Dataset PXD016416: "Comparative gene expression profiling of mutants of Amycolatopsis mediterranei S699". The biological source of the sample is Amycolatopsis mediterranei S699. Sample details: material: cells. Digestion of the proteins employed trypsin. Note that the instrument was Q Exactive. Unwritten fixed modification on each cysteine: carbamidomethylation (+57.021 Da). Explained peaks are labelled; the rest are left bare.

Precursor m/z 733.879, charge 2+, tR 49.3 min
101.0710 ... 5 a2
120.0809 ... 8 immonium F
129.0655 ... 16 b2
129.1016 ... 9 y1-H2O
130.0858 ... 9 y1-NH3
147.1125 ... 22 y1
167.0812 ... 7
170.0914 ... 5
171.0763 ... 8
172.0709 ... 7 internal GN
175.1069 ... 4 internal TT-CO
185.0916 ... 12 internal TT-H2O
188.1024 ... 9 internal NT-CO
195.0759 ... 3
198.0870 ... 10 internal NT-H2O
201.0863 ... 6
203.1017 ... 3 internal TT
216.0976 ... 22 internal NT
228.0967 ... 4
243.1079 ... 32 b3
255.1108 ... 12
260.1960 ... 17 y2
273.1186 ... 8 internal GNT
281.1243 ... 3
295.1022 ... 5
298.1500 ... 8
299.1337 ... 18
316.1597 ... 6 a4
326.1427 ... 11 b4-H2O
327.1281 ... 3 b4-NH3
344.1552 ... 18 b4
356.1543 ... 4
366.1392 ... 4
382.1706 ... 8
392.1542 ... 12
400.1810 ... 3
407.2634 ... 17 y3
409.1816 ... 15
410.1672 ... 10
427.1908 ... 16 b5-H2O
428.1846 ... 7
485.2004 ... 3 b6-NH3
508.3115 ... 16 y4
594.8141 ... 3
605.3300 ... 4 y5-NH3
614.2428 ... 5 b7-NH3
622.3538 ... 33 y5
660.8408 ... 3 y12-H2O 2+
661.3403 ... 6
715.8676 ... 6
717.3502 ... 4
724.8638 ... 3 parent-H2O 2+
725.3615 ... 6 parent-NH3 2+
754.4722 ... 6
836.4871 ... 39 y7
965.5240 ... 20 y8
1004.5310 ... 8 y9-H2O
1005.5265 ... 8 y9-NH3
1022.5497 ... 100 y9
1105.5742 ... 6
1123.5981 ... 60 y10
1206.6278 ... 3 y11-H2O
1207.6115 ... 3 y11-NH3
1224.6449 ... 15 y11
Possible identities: {"AGNTTGETINTFLK": "99%"}
Modifications: none
Explained intensity: 77%
Protein match: Branched-chain amino acid ABC transporter periplasmic protein (RAM_31480, A0A9R0UBG1)
Location: 323-336